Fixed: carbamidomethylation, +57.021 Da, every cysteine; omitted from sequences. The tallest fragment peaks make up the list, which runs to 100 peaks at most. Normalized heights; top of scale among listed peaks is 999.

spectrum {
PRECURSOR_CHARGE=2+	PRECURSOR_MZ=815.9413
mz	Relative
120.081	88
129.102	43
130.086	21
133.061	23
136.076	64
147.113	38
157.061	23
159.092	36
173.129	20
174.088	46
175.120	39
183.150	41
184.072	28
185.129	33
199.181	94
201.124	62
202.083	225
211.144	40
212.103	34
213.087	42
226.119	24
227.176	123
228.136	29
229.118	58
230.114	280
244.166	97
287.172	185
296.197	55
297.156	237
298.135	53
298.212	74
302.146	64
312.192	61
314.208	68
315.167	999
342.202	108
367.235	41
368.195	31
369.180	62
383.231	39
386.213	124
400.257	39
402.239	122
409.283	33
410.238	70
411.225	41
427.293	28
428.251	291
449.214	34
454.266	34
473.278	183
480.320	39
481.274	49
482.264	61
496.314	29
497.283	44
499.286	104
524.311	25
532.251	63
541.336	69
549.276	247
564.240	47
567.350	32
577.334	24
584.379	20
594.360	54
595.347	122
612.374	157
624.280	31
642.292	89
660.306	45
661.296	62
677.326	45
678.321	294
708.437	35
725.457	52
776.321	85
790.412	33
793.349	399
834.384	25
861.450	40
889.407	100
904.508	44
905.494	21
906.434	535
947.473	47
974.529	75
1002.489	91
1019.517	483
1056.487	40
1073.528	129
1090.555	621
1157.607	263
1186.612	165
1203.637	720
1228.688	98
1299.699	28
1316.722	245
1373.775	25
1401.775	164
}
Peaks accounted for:
133.061 → y(1)+
230.114 → y(2)+
386.213 → y(3)+
549.276 → y(4)+
678.321 → y(5)+
793.349 → y(6)+
906.434 → y(7)+
1019.517 → y(8)+
1090.555 → y(9)+
1203.637 → y(10)+
1316.722 → y(11)+
202.083 → b(2)+
315.167 → b(3)+
428.251 → b(4)+
541.336 → b(5)+
612.374 → b(6)+
725.457 → b(7)+
1401.775 → b(12)+
212.103 → y(2)-H2O+
213.087 → y(2)-NH3+
532.251 → y(4)-NH3+
660.306 → y(5)-H2O+
661.296 → y(5)-NH3+
776.321 → y(6)-NH3+
889.407 → y(7)-NH3+
1002.489 → y(8)-NH3+
1073.528 → y(9)-NH3+
1186.612 → y(10)-NH3+
1299.699 → y(11)-NH3+
184.072 → b(2)-H2O+
297.156 → b(3)-H2O+
410.238 → b(4)-H2O+
411.225 → b(4)-NH3+
524.311 → b(5)-NH3+
594.360 → b(6)-H2O+
595.347 → b(6)-NH3+
708.437 → b(7)-NH3+
174.088 → a(2)+
287.172 → a(3)+
400.257 → a(4)+
584.379 → a(6)+
1373.775 → a(12)+
173.129 → SL-CO internal
185.129 → LA internal
199.181 → LI-CO internal
201.124 → SL internal
227.176 → LI internal
229.118 → LD internal
296.197 → SLI-H2O internal
298.212 → ILA internal
314.208 → SLI internal
342.202 → ILD internal
427.293 → SLIL internal
449.214 → EYR internal
564.240 → DEYR internal
136.076 → immonium Y
Candidate: NSLILAILDEYRPN [very strong]
Chemical formula: C73H119N19O23
Calculated monoisotopic mass: 1629.8726 Da
Precursor error: -2.8 ppm
Backbone bonds with an ion: 12 of 13
From protein: Biotin carboxylase (SMACR_09567, A0A8S8ZG96)
Protein's organism: Sordaria macrospora
Peptide ends: one end was not made by the enzyme
Order taken from the database: N1-S2

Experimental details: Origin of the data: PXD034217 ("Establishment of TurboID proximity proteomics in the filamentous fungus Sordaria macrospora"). This sample is of Sordaria macrospora origin. The sample: material: mycelium; medium: Sordaria Westergaard's medium with 50 nM biotin and 40 mg/L arginine; time: 4 days growth; treatment: biotin boost 10 µM, 30 min; extract: biotin affinity purification (Strep-Tactin). The peptides come from proteins digested with trypsin. Acquired on Q Exactive HF. Where isotope peaks gave a fragment's charge, it was converted to its singly charged m/z.